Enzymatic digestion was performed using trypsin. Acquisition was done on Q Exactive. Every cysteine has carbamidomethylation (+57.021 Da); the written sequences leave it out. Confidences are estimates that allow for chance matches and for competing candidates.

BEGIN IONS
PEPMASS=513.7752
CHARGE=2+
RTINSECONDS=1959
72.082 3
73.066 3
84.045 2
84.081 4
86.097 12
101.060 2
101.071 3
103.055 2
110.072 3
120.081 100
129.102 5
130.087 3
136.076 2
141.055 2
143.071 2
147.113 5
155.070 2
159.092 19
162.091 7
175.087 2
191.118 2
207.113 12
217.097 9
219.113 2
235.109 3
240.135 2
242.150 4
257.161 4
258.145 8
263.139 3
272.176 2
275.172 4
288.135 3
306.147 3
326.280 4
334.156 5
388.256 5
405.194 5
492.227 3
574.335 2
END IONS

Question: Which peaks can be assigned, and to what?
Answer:
147.11	y1
275.17	y2
388.26	y3
574.34	y4
235.11	b2
306.15	b3
129.10	y1-H2O
130.09	y1-NH3
257.16	y2-H2O
258.15	y2-NH3
217.10	b2-H2O
288.14	b3-H2O
207.11	a2
191.12	int AF-CO
219.11	int AF
242.15	int LQ
334.16	int FW
405.19	int AFW
492.23	int SAFW
84.05	imm Q-NH3
84.08	imm K-NH3
86.10	imm L/I
101.07	imm Q
120.08	imm F
159.09	imm W

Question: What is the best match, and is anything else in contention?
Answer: {"FSAFWLQK": "high, 99%"}

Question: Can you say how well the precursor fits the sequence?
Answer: Taking 513.7740 as the calculated m/z, the error equals +2.3 ppm.

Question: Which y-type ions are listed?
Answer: y1, y2, y3 and y4.

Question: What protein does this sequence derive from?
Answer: Beta-glucosidase (GLYMA_08G150400, A0A368UJ31), residues 432 to 439 (other genes whose proteins hold it: 1).

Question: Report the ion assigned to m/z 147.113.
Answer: At m/z 147.113: y1, corresponding to the last residue (K), charge 1+.